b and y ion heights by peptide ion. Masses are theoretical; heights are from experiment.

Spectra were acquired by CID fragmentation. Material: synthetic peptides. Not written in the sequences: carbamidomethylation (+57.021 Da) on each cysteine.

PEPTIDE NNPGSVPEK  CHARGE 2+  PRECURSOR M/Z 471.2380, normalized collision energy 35
147.1128 ... 1 y1
229.0931 ... 35 b2
276.1554 ... 1 y2
280.1579 ... 1 y5^2
326.1459 ... 2 b3
357.1951 ... 20 y7^2
373.2082 ... 15 y3
383.1674 ... 2 b4
414.2165 ... 10 y8^2
470.1994 ... 1 b5
559.3086 ... 2 y5
569.2678 ... 5 b6
616.3301 ... 4 y6
666.3206 ... 1 b7
713.3828 ... 100 y7
795.3632 ... 1 b8
827.4258 ... 1 y8

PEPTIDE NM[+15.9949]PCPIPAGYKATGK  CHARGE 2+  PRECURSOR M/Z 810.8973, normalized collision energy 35
262.0856 ... 10 b2
305.1819 ... 2 y3
359.1384 ... 2 b3
376.2191 ... 4 y4
398.2216 ... 1 y8^2
446.7480 ... 1 y9^2
503.2900 ... 1 y10^2
504.3140 ... 3 y5
519.1690 ... 7 b4
551.8164 ... 3 y11^2
616.2218 ... 3 b5
623.2914 ... 1 b11^2
631.8317 ... 5 y12^2
658.8099 ... 1 b12^2
667.3774 ... 3 y6
680.3581 ... 100 y13^2
709.3338 ... 1 b13^2
724.3988 ... 6 y7
729.3058 ... 15 b6
737.8445 ... 3 b14^2
753.8758 ... 10 y14^2
795.4359 ... 3 y8
826.3586 ... 1 b7
892.4887 ... 63 y9
897.3958 ... 3 b8
954.4172 ... 1 b9
1005.5728 ... 1 y10
1102.6255 ... 56 y11
1117.4805 ... 3 b10
1245.5754 ... 3 b11
1262.6561 ... 4 y12
1316.6125 ... 2 b12
1359.7090 ... 68 y13
1417.6603 ... 3 b13
1474.6818 ... 1 b14
1506.7444 ... 1 y14

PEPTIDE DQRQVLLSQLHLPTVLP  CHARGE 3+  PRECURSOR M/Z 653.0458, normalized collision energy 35
229.1547 ... 3 y2
244.0928 ... 1 b2
314.1641 ... 1 b5^2
328.2231 ... 1 y3
370.7061 ... 1 b6^2
400.1939 ... 1 b3
427.2481 ... 1 b7^2
429.2708 ... 1 y4
445.2789 ... 1 y8^2
470.7642 ... 1 b8^2
509.3082 ... 1 y9^2
526.3235 ... 1 y5
528.2525 ... 1 b4
534.7935 ... 1 b9^2
552.8242 ... 1 y10^2
591.3355 ... 1 b10^2
627.3209 ... 1 b5
639.4076 ... 1 y6
659.8649 ... 1 b11^2
665.9083 ... 1 y12^2
715.4425 ... 1 y13^2
716.4070 ... 2 b12^2
740.4050 ... 1 b6
776.4665 ... 1 y7
779.4718 ... 1 y14^2
815.4572 ... 6 b14^2
853.4890 ... 1 b7
864.9914 ... 100 b15^2
889.5505 ... 1 y8
921.5334 ... 89 b16^2
921.5516 ... 89 y16^2
940.5211 ... 1 b8
1017.6091 ... 1 y9
1068.5796 ... 1 b9
1104.6411 ... 1 y10
1181.6637 ... 1 b10
1318.7227 ... 1 b11
1431.8066 ... 1 b12